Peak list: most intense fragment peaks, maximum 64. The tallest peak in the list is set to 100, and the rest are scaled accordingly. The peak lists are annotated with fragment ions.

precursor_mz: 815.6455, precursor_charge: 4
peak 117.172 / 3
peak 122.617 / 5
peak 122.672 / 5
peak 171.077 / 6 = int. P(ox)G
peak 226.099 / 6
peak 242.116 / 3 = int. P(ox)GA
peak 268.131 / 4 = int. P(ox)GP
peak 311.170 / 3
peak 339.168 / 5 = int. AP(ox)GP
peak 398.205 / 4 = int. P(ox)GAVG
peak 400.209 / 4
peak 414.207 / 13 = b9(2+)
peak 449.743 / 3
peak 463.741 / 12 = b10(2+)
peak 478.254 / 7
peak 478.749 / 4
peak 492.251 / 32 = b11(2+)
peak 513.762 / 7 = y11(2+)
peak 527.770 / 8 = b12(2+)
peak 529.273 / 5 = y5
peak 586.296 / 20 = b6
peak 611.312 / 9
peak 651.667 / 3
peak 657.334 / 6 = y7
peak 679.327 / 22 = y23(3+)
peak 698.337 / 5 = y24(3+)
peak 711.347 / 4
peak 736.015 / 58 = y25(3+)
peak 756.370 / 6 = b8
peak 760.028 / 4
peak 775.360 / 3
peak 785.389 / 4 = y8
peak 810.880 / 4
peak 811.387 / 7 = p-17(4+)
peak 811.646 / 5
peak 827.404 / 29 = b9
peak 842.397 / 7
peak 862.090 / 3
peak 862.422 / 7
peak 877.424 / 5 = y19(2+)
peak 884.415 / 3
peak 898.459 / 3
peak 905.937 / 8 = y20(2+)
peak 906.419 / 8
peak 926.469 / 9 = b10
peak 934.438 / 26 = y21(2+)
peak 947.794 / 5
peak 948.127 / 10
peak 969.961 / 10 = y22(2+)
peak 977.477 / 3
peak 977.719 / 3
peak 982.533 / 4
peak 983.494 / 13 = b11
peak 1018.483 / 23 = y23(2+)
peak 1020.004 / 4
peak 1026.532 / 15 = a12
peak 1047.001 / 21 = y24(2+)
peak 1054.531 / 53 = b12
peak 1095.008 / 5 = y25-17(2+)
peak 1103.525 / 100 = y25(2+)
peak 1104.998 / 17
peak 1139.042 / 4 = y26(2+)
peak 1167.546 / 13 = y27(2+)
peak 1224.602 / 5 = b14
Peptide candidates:
  DGSRGIP(ox)GAVGAP(ox)GPAGGAGERGEAGP(ox)AGQAGPP(ox)GSR, 30%
Observed mass: 3258.553 Da

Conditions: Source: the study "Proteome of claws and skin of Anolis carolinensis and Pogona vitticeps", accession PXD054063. The study covers Anolis carolinensis and Pogona vitticeps. Sample conditions: material: back skin. The digest was prepared with trypsin. Which instrument and fragmentation? Orbitrap Exploris 480 and HCD.